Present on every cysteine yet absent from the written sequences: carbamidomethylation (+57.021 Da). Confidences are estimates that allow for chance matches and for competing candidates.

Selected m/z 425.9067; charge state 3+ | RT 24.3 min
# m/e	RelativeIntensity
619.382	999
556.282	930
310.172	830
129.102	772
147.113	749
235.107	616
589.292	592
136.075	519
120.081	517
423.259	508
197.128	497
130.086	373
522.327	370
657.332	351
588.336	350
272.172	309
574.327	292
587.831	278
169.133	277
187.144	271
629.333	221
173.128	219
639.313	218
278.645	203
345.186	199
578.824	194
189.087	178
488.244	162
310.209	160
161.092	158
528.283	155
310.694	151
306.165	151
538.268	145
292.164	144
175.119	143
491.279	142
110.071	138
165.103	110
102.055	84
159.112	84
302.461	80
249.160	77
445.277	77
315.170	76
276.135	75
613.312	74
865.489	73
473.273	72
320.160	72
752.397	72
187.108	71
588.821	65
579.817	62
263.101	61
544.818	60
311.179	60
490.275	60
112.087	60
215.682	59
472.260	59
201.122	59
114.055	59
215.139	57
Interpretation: TSRPNTPVIYK - 0.99
Modified residues: none
Formula: C57H94N16O17
Monoisotopic mass: 1274.6983 Da
Precursor error: -0.0 ppm
Share of listed intensity explained: 64%
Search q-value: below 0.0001
Protein: transketolase (100115215, A0A7M7G1J0)
Precursor neutral mass: 1274.698 Da
Residues the ladder does not order: P4-N5
Ions assigned: 147.113 is y1; 310.172 is y2; 423.259 is y3; 522.327 is y4; 619.382 is y5; 311.179 is y8^3; 587.831 is y10^2; 189.087 is b2; 345.186 is b3; 556.282 is b5; 278.645 is b5^2; 657.332 is b6; 129.102 is y1-H2O; 130.086 is y1-NH3; 292.164 is y2-H2O; 578.824 is y10-H2O^2; 538.268 is b5-H2O; 639.313 is b6-H2O; 320.160 is b6-H2O^2; 161.092 is a2; 629.333 is a6; 169.133 is internal PV-CO; 197.128 is internal PV; 473.273 is internal PVIY; 112.087 is imm R-NH3; 136.075 is imm Y; 588.336 is y10^2 iso1

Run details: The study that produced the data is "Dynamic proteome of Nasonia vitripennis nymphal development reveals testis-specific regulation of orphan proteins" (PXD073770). Taxon: Nasonia vitripennis. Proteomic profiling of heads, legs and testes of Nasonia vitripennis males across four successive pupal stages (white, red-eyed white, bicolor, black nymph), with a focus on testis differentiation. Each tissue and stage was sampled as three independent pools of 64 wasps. The protein sample was treated with trypsin for digestion. Spectrometer: Q Exactive HF.